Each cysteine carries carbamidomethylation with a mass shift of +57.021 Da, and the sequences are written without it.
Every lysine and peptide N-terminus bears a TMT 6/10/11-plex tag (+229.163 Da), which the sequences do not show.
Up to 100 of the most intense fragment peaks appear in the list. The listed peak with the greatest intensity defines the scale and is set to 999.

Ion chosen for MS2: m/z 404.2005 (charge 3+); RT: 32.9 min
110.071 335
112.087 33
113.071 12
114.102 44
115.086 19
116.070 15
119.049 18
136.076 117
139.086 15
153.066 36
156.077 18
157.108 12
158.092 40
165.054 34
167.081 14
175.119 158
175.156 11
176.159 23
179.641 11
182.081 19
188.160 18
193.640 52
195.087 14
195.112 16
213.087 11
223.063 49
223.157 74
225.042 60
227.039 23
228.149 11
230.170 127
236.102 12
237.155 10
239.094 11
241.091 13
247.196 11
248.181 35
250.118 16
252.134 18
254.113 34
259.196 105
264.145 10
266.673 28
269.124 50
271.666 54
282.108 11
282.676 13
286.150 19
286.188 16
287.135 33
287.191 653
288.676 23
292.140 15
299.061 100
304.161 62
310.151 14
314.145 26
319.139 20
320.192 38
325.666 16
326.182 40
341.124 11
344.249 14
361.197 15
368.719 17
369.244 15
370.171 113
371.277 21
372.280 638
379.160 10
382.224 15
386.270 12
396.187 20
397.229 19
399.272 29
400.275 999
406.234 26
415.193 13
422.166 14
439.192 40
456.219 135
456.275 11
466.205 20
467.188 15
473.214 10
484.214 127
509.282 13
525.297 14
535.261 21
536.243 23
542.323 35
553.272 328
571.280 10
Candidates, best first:
#1 RS[+79.9663]PDRDR	likely, 75%
#2 another sequence or form	unlikely, 25%
Labelled peaks: 112.087 -> imm R-NH3, 157.108 -> y1-H2O, 158.092 -> y1-NH3, 175.119 -> y1, 193.640 -> b1 2+, 228.149 -> b2-H3PO4 2+, 230.170 -> cleaved tag, 325.666 -> b3 2+, 386.270 -> b1, 535.261 -> b2-H2O, 536.243 -> b2-NH3, 553.272 -> b2

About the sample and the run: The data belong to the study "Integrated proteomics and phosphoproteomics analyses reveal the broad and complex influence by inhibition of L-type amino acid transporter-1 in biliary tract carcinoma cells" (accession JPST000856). The sample was prepared from Homo sapiens. Experimental condition: strain: KKU-213; material: biliary tract cancer cells; extract: IMAC phosphopeptide enrichment. Proteolysis: trypsin. What were the spectra measured on? Q Exactive.